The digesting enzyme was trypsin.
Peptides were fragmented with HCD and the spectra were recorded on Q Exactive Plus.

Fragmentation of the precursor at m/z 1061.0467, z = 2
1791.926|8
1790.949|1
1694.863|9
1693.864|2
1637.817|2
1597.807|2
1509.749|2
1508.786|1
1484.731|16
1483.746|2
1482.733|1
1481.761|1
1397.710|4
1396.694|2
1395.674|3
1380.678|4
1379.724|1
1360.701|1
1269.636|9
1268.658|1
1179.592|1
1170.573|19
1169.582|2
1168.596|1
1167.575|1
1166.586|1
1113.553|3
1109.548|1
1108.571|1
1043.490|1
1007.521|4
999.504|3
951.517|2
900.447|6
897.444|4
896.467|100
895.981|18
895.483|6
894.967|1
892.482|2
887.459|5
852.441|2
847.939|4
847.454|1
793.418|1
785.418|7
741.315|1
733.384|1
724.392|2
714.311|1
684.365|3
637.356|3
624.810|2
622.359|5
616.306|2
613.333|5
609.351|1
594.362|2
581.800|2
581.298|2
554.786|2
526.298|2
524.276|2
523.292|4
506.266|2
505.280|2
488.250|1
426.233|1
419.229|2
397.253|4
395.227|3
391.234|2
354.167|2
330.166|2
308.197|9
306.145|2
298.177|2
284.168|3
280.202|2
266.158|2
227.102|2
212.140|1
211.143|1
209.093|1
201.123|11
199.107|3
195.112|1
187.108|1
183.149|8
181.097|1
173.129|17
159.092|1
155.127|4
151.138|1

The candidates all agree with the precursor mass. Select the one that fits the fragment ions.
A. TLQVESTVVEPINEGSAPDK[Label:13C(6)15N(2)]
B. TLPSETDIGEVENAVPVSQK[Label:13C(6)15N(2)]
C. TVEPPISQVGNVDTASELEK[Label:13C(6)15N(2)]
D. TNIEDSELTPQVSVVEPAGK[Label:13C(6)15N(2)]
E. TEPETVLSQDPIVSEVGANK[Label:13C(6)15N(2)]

It's C: TVEPPISQVGNVDTASELEK[Label:13C(6)15N(2)]. Matched b and y ions per candidate: 1 for A, 2 for B, 27 for C, 1 for D and 1 for E.

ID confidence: secure
Peak identities:
155.127  y1
173.129  a2
183.149  int PI-CO
195.112  int PP
199.107  int EP-CO
201.123  b2
209.093  int EP-H2O
211.143  int PI
227.102  int EP
266.158  y2-H2O
284.168  y2
298.177  int PIS
308.197  int PPI
330.166  b3
395.227  int PPIS
397.253  y3
426.233  int PISQ
506.266  b5-H2O
523.292  int PPISQ
524.276  b5
526.298  y4
613.333  y5
622.359  int PPISQV
637.356  b6
684.365  y6
724.392  b7
785.418  y7
847.939  y16(2+)
852.441  b8
887.459  y17-H2O(2+)
896.467  y17(2+)
900.447  y8
951.517  b9
999.504  y9
1113.553  y10
1170.573  y11
1269.636  y12
1380.678  y13-NH3
1397.710  y13
1484.731  y14
1508.786  b15
1597.807  y15
1694.863  y16
1791.926  y17